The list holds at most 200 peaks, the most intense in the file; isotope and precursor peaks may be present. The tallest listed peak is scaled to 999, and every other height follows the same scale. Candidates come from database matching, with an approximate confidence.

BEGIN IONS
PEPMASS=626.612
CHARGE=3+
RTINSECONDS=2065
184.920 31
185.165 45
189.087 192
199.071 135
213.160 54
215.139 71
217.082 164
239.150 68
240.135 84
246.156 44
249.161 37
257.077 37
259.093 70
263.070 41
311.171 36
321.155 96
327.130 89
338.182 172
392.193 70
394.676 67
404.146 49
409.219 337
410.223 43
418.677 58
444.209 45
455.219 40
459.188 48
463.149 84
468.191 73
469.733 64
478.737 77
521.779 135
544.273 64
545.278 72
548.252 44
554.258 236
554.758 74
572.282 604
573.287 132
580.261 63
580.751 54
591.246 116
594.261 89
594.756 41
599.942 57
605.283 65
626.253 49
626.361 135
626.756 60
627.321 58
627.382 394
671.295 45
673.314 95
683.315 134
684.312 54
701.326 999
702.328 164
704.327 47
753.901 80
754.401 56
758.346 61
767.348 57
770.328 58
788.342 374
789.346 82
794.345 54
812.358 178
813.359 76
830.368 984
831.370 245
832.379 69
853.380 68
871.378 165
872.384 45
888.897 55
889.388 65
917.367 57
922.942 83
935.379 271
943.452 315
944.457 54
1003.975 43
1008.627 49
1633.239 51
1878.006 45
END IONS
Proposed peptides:
  DTQKAEDM(ox)LEEYAYR [firm]
Molecular formula: C79H120N20O31S; Theoretical neutral mass: 1876.8149 Da; Explained intensity: 70%; Bonds covered: 11 of 14; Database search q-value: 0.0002; From protein: Shikimate dehydrogenase (NADP(+)) (aroE, Q8KBH8); Protein positions: 159-173; Taxon: Chlorobaculum tepidum; Precursor neutral mass: 1876.814 Da
Peaks accounted for: 189.087 a2; 199.071 b2-H2O; 217.082 b2; 259.093 int. EE; 263.070 int. DM(ox); 321.155 y2-NH3; 327.130 b3-H2O; 338.182 y2; 392.193 y3-NH3; 394.676 b7^2; 409.219 y3; 410.223 y3 isotope; 444.209 int. KAED; 459.188 b8-H2O^2; 463.149 int. AEDM(ox); 468.191 b8^2; 544.273 b5; 572.282 y4; 573.287 y4 isotope; 594.261 y9-H2O^2; 605.283 precursor-CH4SO^3; 673.314 b6; 683.315 y5-H2O; 684.312 y5-H2O isotope; 701.326 y5; 702.328 y5 isotope; 758.346 y12-H2O^2; 767.348 y12^2; 770.328 b7-H2O; 788.342 b7; 789.346 b7 isotope; 812.358 y6-H2O; 813.359 y6-H2O isotope; 830.368 y6; 831.370 y6 isotope; 832.379 y6 2nd isotope; 871.378 b8-CH4SO; 872.384 b8-CH4SO isotope; 917.367 b8-H2O; 935.379 b8; 943.452 y7; 944.457 y7 isotope

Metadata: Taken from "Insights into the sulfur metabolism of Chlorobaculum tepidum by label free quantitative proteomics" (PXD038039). The sample is from Chlorobaculum tepidum TLS. Sample conditions: material: extracellular sulfur globules; time: 20 hours post incubation. The digesting enzyme was trypsin. How were the ions fragmented? By HCD.